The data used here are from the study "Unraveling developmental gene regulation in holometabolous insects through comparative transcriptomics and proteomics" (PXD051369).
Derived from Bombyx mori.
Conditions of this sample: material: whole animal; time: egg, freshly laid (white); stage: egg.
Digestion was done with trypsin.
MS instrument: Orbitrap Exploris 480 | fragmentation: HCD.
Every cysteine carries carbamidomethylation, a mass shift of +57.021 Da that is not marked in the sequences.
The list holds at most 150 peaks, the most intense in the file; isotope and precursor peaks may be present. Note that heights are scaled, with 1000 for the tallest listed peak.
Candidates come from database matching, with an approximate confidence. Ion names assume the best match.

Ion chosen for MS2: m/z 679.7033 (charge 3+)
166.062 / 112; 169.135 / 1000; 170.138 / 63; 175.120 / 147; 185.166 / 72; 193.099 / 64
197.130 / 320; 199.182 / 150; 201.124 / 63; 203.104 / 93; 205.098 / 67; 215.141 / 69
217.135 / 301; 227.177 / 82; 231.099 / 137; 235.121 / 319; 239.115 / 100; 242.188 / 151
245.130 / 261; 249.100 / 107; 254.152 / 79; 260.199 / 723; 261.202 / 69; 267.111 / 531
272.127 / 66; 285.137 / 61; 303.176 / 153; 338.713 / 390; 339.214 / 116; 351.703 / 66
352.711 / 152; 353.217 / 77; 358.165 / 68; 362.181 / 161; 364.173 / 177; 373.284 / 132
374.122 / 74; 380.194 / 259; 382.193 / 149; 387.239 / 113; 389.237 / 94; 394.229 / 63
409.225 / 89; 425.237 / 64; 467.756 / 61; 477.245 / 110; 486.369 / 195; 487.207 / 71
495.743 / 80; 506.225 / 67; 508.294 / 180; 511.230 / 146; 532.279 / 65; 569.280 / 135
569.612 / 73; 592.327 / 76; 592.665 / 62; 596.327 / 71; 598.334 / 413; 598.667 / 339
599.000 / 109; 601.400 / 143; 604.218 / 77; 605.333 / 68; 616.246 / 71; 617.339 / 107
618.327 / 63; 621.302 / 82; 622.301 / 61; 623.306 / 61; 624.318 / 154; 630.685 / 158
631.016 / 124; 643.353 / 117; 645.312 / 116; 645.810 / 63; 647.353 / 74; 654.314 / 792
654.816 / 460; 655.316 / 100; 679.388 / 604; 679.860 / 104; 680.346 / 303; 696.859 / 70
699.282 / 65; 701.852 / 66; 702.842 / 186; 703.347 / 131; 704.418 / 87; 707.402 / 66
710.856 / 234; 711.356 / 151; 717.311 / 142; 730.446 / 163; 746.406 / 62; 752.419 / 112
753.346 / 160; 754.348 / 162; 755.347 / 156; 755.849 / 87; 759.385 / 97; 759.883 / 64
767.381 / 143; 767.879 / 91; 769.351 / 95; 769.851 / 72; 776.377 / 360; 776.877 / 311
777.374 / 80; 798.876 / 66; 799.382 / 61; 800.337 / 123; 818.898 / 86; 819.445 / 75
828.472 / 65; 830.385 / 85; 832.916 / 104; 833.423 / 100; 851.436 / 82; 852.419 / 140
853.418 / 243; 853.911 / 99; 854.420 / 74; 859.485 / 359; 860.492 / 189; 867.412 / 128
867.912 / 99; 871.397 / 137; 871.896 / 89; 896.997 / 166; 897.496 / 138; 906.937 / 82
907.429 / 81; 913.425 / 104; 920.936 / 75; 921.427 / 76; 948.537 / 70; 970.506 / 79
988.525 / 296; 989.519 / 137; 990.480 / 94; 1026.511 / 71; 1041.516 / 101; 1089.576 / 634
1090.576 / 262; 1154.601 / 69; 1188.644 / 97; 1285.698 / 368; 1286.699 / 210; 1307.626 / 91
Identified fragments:
260.199: y2
1089.576: y9
598.334: y15 3+
1285.698: y11
776.377: b13 2+
859.485: y7
598.667: y15 3+ iso1
776.877: b13 2+ iso1
217.135: a2
988.525: y8
1090.576: y9 iso1
245.130: b2
380.194: int. HEI
1286.699: y11 iso1
486.369: y4
860.492: y7 iso1
508.294: int. HEIK
896.997: y15 2+
730.446: y6
630.685: y16 3+
624.318: b5
242.188: y2-H2O
382.193: b3
511.230: b4
601.400: y5
897.496: y15 2+ iso1
373.284: y3
631.016: y16 3+ iso1
643.353: y11 2+
752.419: b6
599.000: y15 3+ iso2
832.916: b14 2+
833.423: b14 2+ iso1
1188.644: y10
777.374: b13 2+ iso2
374.122: int. EED
487.207: int. EEDL
596.327: a5
948.537: b8
261.202: y2 iso1
358.165: int. EDL
707.402: y12 2+
828.472: y14 2+
425.237: b7 2+
Rank 1: FPHEIKPVTEEEDLILK (near certain, 99%)
Chemical formula: C94H149N21O29
Calculated monoisotopic mass: 2036.0830 Da
Precursor error: +2.5 ppm
Explained intensity: 38%
Residues whose order the peaks leave open: L16-K17